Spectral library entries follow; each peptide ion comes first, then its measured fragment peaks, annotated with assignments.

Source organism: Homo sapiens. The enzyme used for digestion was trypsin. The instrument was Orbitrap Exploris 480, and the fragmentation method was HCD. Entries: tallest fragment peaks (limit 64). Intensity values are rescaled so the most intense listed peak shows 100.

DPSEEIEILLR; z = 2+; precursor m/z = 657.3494
• 120.080 → 14
• 128.396 → 5
• 129.102 → 16
• 130.085 → 6
• 136.075 → 6
• 144.493 → 4
• 147.112 → 10
• 169.133 → 17
• 170.451 → 7
• 173.128 → 10
• 175.118 → 36 y1
• 185.091 → 82 a2
• 186.991 → 6
• 189.087 → 10 int(SE-CO)
• 195.076 → 6 b2-H2O
• 197.128 → 14
• 199.070 → 6 int(SE-H2O)
• 211.107 → 12
• 213.086 → 40 b2
• 215.139 → 9 int(EI-CO)
• 217.081 → 11 int(SE)
• 229.117 → 8
• 243.133 → 8 int(EI)
• 264.096 → 11
• 271.175 → 11 y2-NH3
• 282.107 → 33 b3-H2O
• 288.202 → 9 y2
• 300.118 → 29 b3
• 328.113 → 8 int(SEE-H2O)
• 333.554 → 5
• 346.124 → 12 int(SEE)
• 384.497 → 5
• 401.286 → 22 y3
• 406.212 → 5
• 411.149 → 21 b4-H2O
• 429.160 → 14 b4
• 481.147 → 7
• 514.368 → 25 y4
• 558.202 → 22 b5
• 588.251 → 7
• 599.833 → 8 y10²⁺
• 606.290 → 14
• 625.398 → 6 y5-H2O
• 643.409 → 74 y5
• 707.326 → 7
• 756.493 → 73 y6
• 808.381 → 14
• 867.528 → 17 y7-H2O
• 885.536 → 88 y7
• 974.530 → 7
• 996.560 → 8 y8-H2O
• 1014.577 → 59 y8
• 1083.596 → 16 y9-H2O
• 1101.609 → 100 y9
P(correct): 0.99